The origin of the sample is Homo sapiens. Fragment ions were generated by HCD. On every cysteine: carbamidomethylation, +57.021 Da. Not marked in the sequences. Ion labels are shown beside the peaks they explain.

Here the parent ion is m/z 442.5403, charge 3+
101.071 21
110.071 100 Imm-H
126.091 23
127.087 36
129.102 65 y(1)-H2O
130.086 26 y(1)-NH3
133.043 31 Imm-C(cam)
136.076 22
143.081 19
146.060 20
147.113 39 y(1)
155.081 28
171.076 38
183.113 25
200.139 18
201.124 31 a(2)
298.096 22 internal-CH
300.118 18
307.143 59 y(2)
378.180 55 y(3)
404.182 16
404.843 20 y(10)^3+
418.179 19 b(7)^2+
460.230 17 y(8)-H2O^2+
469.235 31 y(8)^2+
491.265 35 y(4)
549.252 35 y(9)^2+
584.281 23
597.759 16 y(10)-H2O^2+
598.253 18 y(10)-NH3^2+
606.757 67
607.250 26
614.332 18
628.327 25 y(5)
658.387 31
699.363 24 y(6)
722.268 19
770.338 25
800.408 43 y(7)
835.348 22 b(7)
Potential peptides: {"IDCHTAHIACK": 0.50, "LDCHTAHIACK": 0.50}
Mass alone cannot separate the I and L versions.
Observed mass: 1324.599 Da